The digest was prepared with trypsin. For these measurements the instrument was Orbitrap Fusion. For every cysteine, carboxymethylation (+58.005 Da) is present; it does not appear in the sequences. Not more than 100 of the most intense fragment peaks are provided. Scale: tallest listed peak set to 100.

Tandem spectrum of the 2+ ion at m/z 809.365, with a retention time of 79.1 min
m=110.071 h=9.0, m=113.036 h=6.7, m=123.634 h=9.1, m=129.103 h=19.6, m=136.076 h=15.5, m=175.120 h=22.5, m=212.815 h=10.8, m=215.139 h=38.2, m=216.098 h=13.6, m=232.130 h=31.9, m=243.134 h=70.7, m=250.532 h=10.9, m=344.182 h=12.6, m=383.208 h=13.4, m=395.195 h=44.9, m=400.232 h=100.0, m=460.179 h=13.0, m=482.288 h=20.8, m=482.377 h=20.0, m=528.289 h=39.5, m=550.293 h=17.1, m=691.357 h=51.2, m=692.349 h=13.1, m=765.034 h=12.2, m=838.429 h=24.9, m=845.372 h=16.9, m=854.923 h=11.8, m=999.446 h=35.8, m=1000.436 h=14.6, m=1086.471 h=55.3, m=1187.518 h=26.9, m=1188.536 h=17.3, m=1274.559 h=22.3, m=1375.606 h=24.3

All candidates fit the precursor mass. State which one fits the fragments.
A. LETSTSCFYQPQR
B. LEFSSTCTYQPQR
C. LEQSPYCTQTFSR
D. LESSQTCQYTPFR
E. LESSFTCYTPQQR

LETSTSCFYQPQR, listed as A. b and y ions that find a matching peak: 12 for A, 6 for B, 3 for C, 3 for D and 4 for E.

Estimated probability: 99%
What each peak is:
400.232	y3+
243.134	b2+
1086.471	y8+
691.357	y5+
528.289	y4+
215.139	a2+
999.446	y7+
1187.518	y9+
838.429	y6+
1375.606	y11+
175.120	y1+
1274.559	y10+
136.076	Y immonium
383.208	y3-NH3+
344.182	b3+